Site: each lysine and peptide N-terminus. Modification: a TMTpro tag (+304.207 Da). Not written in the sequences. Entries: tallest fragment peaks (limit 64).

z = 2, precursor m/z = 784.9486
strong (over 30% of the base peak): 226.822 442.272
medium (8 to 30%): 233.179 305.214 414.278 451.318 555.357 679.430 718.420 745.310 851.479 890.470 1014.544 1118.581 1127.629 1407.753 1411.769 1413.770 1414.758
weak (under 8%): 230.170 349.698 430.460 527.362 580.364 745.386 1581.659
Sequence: HIYGDVEK
Confidence: near certain, 99%
Modified residues: only the fixed ones
Molecular formula: C59[13C]14H115N13[15N]4O20
Explained intensity: 48%
Bonds covered: 6 of 7
Source protein: ABC-type Dipeptide transport protein, periplasmic (dppA, Q6MQU9)
Residues whose order the peaks leave open: G4-D5
Peaks accounted for: 305.214 intact tag | 414.278 a1 | 442.272 b1 | 451.318 y1 | 527.362 a2 | 555.357 b2 | 580.364 y2 | 679.430 y3 | 718.420 b3 | 851.479 y5 | 890.470 b5 | 1014.544 y6 | 1118.581 b7 | 1127.629 y7

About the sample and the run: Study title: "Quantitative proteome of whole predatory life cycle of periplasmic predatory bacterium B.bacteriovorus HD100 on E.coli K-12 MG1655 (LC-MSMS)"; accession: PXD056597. The sample under study is from Bdellovibrio bacteriovorus HD100. Sample details: strain: HD100 and K-12 MG1655; material: cell pellet; genotype: wild type; medium: Ca/HEPES buffer. The digestion used trypsin. Data acquired on Orbitrap Fusion Lumos.